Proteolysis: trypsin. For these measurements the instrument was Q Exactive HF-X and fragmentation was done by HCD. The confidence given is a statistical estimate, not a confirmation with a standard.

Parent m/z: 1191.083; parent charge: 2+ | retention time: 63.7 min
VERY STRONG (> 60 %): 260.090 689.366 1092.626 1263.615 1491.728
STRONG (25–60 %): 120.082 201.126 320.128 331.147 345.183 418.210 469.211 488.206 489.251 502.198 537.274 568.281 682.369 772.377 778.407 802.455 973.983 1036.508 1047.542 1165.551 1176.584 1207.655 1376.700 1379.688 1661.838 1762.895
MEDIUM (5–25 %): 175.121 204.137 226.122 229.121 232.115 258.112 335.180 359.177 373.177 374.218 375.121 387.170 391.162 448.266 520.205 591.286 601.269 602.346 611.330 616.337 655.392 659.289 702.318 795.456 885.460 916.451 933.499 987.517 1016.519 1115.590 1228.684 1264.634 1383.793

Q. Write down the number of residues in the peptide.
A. The peptide is 22 residues long.

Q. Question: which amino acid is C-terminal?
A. That is arginine (R).

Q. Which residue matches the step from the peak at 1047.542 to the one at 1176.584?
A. The interval measures 129.042 and matches glutamate (E), residue mass 129.043.

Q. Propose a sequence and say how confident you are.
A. EAGFDVTGLDLSENMLSLANER - 99%

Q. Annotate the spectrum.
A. [(120.08, "imm. F"), (175.12, "y1"), (258.11, "b3"), (320.13, "int GFD"), (359.18, "int NML"), (373.18, "int DVTG"), (387.17, "b4-H2O"), (418.21, "y3"), (489.25, "y4"), (502.20, "b5-H2O"), (520.21, "b5"), (601.27, "b6-H2O"), (689.37, "y6"), (702.32, "b7-H2O"), (802.46, "y7"), (933.50, "y8"), (1047.54, "y9"), (1176.58, "y10"), (1263.62, "y11"), (1376.70, "y12"), (1491.73, "y13"), (1661.84, "y15"), (1762.90, "y16")]

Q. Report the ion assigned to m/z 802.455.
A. The peak at m/z 802.455 belongs to y7, i.e. the last 7 residues (LSLANER), charge 1+.